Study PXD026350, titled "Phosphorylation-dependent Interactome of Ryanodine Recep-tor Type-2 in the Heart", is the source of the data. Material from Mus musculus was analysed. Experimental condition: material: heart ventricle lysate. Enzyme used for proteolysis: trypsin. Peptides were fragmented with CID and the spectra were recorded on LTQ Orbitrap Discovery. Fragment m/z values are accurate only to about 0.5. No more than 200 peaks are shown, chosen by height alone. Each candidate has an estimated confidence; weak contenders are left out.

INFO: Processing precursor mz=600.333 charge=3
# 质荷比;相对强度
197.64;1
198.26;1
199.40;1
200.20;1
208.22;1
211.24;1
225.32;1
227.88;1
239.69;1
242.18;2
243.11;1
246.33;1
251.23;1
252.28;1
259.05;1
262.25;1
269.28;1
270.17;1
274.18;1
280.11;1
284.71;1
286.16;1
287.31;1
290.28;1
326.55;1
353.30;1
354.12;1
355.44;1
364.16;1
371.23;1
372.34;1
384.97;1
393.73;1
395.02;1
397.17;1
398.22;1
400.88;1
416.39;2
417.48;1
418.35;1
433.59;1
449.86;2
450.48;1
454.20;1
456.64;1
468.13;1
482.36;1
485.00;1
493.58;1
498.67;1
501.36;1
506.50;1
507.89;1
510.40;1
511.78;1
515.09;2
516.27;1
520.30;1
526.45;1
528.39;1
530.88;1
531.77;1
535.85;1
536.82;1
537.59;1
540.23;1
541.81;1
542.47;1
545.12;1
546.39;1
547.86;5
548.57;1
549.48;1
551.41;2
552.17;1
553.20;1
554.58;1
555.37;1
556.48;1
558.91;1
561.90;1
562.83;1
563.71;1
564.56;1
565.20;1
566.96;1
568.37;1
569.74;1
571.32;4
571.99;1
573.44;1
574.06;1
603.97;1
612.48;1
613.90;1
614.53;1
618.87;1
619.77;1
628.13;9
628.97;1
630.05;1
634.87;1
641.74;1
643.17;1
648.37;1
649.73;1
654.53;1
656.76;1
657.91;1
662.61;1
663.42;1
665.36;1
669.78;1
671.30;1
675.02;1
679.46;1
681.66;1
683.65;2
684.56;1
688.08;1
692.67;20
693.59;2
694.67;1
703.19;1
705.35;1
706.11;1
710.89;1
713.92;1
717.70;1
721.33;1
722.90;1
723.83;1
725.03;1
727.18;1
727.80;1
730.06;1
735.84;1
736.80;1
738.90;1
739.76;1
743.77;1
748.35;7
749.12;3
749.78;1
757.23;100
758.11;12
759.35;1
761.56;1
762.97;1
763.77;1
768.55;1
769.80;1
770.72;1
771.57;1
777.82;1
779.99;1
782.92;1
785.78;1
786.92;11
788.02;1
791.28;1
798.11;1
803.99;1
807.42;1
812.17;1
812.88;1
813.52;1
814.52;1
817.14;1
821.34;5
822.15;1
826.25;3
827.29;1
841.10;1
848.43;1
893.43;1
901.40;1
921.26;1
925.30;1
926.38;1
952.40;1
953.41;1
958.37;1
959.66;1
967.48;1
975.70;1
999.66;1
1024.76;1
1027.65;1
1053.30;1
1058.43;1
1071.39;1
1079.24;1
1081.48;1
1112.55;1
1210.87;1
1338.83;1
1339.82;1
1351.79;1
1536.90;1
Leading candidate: (cam)-TKEEINELNRVIQR (85%)
Theoretical neutral mass: 1797.9697 Da
Cleavages seen: 5 of 13
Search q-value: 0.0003
Residues whose order the peaks leave open: N6-E7, L8-R14
Peak annotations:
- 449.86: y7(2+)
- 571.32: y9(2+)
- 628.13: y10(2+)
- 757.23: y12(2+)
- 821.34: y13(2+)
- 547.86: y13(3+)
- 692.67: y11(2+) or b11(2+)